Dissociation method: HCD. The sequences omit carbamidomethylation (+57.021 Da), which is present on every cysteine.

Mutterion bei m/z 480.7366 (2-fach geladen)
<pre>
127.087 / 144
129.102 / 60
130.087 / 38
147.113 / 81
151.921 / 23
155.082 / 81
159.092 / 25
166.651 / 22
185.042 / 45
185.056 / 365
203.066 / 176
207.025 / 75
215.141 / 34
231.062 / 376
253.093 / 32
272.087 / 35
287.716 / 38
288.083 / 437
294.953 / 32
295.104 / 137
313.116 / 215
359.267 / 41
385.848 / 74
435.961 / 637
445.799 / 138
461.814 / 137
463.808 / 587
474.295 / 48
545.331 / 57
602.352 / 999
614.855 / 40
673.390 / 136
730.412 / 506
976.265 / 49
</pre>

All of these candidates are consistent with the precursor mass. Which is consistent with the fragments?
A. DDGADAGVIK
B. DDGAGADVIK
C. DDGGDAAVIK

Best fit: B
Matching the b and y ions to the spectrum gives 7 for A, 9 for B and 6 for C.

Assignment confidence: 99%
Interpreted peaks:
147.113	y1
359.267	y3
474.295	y4
545.331	y5
602.352	y6
673.390	y7
730.412	y8
231.062	b2
288.083	b3
129.102	y1-H2O
130.087	y1-NH3
203.066	a2